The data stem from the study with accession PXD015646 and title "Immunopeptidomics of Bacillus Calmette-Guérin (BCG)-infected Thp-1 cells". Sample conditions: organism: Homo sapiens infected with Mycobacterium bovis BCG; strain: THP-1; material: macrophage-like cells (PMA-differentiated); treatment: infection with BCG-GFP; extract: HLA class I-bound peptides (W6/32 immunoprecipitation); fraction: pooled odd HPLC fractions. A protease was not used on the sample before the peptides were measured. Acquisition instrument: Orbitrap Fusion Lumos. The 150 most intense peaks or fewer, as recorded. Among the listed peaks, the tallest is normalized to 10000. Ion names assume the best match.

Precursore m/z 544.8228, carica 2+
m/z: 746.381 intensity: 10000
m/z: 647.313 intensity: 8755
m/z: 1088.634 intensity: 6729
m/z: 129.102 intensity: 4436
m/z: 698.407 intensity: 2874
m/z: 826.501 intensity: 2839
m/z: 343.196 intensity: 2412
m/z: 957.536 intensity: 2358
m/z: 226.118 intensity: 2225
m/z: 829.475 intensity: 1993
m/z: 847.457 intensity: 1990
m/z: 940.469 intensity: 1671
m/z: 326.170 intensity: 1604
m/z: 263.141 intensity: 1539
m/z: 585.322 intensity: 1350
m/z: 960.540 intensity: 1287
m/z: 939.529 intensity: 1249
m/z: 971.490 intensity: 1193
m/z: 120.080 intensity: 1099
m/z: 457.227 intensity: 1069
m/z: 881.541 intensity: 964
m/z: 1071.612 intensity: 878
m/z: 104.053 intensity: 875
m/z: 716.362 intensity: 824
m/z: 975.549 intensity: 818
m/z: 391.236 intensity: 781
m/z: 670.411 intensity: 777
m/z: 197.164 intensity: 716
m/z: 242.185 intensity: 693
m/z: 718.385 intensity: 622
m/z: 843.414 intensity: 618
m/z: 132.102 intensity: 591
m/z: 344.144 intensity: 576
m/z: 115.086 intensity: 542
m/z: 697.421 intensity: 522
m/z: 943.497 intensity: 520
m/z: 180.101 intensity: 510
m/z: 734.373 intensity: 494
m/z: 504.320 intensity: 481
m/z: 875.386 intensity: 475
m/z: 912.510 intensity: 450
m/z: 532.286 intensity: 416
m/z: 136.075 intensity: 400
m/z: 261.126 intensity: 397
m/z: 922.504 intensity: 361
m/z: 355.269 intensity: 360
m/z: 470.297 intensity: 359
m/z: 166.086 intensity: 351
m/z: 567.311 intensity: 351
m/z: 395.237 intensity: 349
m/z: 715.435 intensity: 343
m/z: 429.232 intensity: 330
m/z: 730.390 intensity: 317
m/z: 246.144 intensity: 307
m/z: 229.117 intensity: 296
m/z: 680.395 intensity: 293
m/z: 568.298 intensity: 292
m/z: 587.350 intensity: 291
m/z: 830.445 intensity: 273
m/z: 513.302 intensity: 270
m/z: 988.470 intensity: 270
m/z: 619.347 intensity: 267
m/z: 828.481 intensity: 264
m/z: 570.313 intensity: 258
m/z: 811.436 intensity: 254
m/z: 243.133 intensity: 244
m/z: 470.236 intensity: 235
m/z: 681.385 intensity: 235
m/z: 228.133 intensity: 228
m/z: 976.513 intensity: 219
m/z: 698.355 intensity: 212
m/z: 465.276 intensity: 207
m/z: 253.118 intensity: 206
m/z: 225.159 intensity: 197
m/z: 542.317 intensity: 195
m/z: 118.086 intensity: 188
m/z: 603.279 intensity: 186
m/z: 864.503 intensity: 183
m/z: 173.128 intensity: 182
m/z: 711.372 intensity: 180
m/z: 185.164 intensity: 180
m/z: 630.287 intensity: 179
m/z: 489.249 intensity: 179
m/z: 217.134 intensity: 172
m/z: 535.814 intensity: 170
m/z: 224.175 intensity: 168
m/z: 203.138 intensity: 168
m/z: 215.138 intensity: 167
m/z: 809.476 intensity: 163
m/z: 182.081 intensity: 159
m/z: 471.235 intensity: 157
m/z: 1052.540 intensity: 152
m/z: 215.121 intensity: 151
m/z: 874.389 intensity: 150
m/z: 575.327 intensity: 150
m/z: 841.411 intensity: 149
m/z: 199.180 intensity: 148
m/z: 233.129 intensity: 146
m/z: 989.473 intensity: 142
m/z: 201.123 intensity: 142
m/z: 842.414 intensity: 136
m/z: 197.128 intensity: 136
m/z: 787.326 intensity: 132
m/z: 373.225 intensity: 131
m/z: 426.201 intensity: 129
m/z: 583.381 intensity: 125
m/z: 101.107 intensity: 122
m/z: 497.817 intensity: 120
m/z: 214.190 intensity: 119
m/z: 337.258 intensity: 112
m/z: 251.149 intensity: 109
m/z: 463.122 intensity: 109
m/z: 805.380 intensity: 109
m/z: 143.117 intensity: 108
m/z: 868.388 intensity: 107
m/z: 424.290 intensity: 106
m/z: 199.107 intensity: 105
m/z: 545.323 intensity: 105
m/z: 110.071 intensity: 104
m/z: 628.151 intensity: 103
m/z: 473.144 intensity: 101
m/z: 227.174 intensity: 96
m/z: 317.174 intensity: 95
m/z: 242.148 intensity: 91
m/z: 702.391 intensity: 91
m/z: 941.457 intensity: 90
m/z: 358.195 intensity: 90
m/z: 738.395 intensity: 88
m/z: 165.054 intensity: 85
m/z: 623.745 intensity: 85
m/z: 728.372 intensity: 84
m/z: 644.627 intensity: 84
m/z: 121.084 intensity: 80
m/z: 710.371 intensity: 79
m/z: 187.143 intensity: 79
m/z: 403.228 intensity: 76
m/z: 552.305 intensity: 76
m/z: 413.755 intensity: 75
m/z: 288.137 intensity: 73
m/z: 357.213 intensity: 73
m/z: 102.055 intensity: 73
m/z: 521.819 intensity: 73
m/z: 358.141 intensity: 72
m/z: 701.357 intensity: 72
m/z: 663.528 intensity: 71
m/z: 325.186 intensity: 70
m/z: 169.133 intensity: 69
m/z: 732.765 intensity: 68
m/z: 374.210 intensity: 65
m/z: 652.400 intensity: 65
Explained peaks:
  132.102 y1
  263.141 y2
  391.236 y3
  504.320 y4
  619.347 y5
  734.373 y6
  847.457 y7
  960.540 y8
  242.185 b2
  355.269 b3
  470.297 b4
  585.322 b5
  698.407 b6
  826.501 b7
  413.755 b7 2+
  957.536 b8
  373.225 y3-H2O
  374.210 y3-NH3
  716.362 y6-H2O
  224.175 b2-H2O
  225.159 b2-NH3
  337.258 b3-H2O
  567.311 b5-H2O
  568.298 b5-NH3
  680.395 b6-H2O
  681.385 b6-NH3
  809.476 b7-NH3
  939.529 b8-H2O
  101.107 a1
  214.190 a2
  670.411 a6
  535.814 precursor-H2O 2+
  1088.634 precursor
  344.144 internal-LDD
  357.213 internal-DIK
  457.227 internal-LLDD
  104.053 imm M
Shortlist:
#1 KLLDDIKML (confidence 0.99)
Molecular formula: C49H89N11O14S; Calculated mass: 1087.6311 Da; Precursor mass error: -0.1 ppm; Explained intensity: 36%; Backbone bonds with an ion: 8 of 8; From protein: Syntaxin-binding protein 3 (STXBP3, O00186); Location: 571-579; Residues the ladder does not order: none